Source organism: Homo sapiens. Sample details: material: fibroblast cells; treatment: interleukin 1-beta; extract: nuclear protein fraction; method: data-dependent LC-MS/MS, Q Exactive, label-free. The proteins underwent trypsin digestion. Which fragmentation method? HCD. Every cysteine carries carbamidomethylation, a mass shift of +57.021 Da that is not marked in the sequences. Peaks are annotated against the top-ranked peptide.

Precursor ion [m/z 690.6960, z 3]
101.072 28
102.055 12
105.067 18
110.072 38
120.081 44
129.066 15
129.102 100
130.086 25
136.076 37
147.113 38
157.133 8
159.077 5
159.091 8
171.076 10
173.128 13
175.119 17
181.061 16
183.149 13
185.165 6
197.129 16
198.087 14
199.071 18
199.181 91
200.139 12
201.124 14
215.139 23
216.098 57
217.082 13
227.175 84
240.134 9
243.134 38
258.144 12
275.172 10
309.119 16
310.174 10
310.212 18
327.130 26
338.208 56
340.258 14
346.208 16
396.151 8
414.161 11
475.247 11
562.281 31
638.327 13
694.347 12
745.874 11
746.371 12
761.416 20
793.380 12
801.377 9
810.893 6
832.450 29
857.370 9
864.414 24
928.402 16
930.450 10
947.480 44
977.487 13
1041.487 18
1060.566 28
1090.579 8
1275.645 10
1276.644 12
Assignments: 147.113 [y1 +K]; 275.172 [y2 +Q]; 346.208 [y3 +A]; 475.247 [y4 +E]; 562.281 [y5 +S]; 761.416 [y7 +AK]; 832.450 [y8 +A]; 947.480 [y9 +D]; 1060.566 [y10 +L]; 1275.645 [y12 +SQ]; 638.327 [y12^2+]; 745.874 [y14^2+ +SQ]; 338.208 [b3 +[Gln->pyro-Glu]-QLL]; 129.102 [y1-H2O]; 130.086 [y1-NH3]; 258.144 [y2-NH3]; 930.450 [y9-NH3]; 801.377 [y15-H2O^2+]; 197.129 [a2]; 310.212 [a3]; 340.258 [internal LLL]; 101.072 [imm(Q)]; 102.055 [imm(E)]; 746.371 [y14^2+ M+1]; 1276.644 [y12 M+1]
Candidate sequences:
* [Gln->pyro-Glu]-QLLLESQSQLDAAKSEAQK, confident
PTMs: cyclisation to pyroglutamate on the N-terminus; Chemical formula: C88H148N24O33; Calculated mass: 2069.0641 Da; Share of listed intensity explained: 42%; Protein match: Ribosome-binding protein 1 (RRBP1, Q9P2E9); Species: Homo sapiens; Observed mass: 2069.066 Da; Residues the ladder does not order: Q1-L3, L4-E5, S6-Q7, S8-Q9, A13-K14